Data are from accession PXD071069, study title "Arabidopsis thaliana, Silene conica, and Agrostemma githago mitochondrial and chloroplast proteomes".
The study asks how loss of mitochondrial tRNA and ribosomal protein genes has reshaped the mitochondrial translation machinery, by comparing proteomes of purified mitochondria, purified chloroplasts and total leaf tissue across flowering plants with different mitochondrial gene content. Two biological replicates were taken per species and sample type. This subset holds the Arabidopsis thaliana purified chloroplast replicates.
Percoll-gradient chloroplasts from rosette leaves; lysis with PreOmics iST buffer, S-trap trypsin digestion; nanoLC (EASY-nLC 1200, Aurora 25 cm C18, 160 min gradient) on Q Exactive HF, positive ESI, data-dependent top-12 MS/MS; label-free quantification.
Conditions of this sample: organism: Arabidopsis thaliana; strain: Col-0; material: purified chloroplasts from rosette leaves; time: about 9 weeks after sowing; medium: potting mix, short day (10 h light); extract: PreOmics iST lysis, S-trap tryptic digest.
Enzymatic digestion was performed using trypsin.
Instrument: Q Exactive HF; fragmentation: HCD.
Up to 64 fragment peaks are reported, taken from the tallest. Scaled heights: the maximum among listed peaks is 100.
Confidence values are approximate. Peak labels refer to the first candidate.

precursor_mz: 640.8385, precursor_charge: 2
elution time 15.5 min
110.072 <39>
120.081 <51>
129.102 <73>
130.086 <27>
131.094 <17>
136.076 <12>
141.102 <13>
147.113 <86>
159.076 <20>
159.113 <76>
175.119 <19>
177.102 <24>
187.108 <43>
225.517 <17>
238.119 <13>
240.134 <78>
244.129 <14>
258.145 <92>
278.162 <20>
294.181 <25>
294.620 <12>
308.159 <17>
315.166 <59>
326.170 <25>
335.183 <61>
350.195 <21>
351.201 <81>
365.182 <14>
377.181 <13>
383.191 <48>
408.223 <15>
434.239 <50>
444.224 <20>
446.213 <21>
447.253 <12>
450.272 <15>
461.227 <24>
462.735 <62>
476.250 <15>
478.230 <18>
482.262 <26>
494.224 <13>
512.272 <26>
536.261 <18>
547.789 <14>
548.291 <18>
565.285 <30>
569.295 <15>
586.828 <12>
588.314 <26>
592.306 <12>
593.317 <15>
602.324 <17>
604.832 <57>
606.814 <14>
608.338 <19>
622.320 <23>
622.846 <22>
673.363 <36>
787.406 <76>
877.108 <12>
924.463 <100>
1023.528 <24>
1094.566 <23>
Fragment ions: imm(H) at 110.072 | a2 at 159.113 | y1 at 175.119 | b2 at 187.108 | b3-H2O at 240.134 | b3 at 258.145 | y8^2 at 462.735 | y9^2 at 512.272 | y10^2 at 547.789 | y10^2 isotope at 548.291 | y11-H2O^2 at 588.314 | y5 at 602.324 | y6 at 673.363 | y7 at 787.406 | y8 at 924.463 | y9 at 1023.528 | y10 at 1094.566
Assignment: SVAVHNAQEVAR (confidence 99%)
Mods: none; Formula: C53H89N19O18; Calculated monoisotopic mass: 1279.6633 Da; Intensity explained: 38%; Backbone bonds with an ion: 7 of 11; Measured neutral mass: 1279.662 Da; Stretches of unproven order: S1-V2, Q8-A11